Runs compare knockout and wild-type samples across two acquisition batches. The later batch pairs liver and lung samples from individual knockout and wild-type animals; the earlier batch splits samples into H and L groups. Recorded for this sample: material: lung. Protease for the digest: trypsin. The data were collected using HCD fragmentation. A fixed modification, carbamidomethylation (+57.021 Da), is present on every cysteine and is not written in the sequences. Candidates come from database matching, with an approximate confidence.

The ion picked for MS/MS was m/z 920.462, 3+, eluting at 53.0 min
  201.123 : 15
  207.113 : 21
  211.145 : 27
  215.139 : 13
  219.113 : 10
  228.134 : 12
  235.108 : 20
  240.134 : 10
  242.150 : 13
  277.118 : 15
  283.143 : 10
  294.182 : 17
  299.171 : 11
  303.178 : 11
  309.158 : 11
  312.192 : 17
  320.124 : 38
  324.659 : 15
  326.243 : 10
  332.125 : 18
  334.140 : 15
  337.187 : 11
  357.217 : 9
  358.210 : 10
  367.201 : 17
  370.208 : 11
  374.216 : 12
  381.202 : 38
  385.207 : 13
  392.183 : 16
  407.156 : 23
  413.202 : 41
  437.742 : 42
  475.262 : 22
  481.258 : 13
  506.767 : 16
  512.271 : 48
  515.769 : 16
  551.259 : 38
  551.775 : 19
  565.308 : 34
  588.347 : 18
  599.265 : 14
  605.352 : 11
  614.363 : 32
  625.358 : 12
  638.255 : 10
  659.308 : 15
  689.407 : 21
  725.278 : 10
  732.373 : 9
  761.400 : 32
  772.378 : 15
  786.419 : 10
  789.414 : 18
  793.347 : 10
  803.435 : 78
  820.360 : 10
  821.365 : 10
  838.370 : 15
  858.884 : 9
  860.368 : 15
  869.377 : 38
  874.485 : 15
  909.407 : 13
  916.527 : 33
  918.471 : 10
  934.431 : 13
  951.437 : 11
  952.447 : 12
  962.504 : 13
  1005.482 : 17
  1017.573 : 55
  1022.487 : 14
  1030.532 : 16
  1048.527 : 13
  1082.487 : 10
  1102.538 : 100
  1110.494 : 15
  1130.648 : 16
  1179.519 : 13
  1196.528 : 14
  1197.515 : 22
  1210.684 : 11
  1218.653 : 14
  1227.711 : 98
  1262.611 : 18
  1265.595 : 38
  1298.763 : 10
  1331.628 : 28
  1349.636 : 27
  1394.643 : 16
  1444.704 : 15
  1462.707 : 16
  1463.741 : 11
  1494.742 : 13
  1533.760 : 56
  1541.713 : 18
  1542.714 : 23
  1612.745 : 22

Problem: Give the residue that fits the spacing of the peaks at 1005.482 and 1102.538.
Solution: The observed gap, 97.056, agrees with the residue mass of proline (P), 97.053.

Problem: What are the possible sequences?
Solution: HEVANPLLSSVAFEYPSDAVEEVTR, 0.90

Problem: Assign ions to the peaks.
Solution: y10 1102.538 | y7 803.435 | b8^2+ 437.742 | b7^2+ 381.202 | y11 1265.595 | b5 551.259 | b11-H2O^2+ 565.308 | b7 761.400 | y13 13C 1542.714 | y14 1612.745 | y10^2+ 551.775 | y13 1541.713 | y9 1005.482 | y12 1394.643 | b10-H2O 1030.532 | b10-H2O^2+ 515.769 | b6^2+ 324.659 | b8 874.485 | int(PSDAVE) 599.265 | b12 1218.653 | y17-H2O^2+ 934.431 | b10 1048.527 | b9^2+ 481.258 | b14 1494.742 | b4^2+ 219.113 | y8 918.471 | y3-NH3 358.210

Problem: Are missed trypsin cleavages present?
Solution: None were missed.

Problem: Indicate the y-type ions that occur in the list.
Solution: y7, y8, y9, y10, y11, y12, y13 and y14.

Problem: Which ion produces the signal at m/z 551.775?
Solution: Ion: y10^2+. m/z: 551.775. Corresponds to the last 10 residues (PSDAVEEVTR), charge 2+.